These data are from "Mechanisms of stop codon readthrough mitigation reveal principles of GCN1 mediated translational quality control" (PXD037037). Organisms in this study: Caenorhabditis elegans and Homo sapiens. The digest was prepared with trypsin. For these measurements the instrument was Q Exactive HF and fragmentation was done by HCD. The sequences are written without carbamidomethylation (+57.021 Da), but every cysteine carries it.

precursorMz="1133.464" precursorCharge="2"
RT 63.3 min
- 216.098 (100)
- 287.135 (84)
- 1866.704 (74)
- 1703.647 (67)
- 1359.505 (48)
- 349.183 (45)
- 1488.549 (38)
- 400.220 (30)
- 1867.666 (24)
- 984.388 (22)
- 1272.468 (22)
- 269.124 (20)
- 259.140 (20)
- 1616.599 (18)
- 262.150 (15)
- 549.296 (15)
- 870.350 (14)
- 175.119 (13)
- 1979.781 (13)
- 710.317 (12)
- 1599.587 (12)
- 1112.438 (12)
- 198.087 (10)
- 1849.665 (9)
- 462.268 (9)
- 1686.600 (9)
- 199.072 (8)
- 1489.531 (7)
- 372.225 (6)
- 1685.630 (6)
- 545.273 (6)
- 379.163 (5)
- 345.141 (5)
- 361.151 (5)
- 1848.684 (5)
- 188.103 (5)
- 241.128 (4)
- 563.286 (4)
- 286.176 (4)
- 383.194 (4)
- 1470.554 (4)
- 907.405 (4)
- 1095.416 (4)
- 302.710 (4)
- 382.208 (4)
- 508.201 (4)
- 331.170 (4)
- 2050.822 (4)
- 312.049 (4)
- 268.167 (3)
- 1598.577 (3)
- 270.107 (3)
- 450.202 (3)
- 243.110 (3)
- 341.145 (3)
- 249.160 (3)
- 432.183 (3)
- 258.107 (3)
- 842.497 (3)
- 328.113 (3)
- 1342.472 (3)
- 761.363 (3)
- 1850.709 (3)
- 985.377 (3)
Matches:
- NTAIYSQESCQN[Deamidated]CCSISSR 50%
Peak labels: b2 216.098, b3 287.135, y15 1866.704, y14 1703.647, y11 1359.505, y3 349.183, y12 1488.549, b4 400.220, y8 984.388, y10 1272.468, b3-H2O 269.124, a3 259.140, y13 1616.599, y2 262.150, y5 549.296, y1 175.119, y16 1979.781, y13-NH3 1599.587, y9 1112.438, b2-H2O 198.087, y15-NH3 1849.665, y4 462.268, y14-NH3 1686.600, b2-NH3 199.072, a4 372.225, y14-H2O 1685.630, b5-H2O 545.273, int YSQ 379.163, int SQE 345.141, int CSI 361.151, y15-H2O 1848.684, a2 188.103, b5 563.286, int TAI 286.176, b4-NH3 383.194, y12-H2O 1470.554, b8 907.405, y9-NH3 1095.416, b4-H2O 382.208, int YSQE 508.201, y3-H2O 331.170, y17 2050.822, int TAI-H2O 268.167, y13-H2O 1598.577, b3-NH3 270.107, int QE 258.107, y11-NH3 1342.472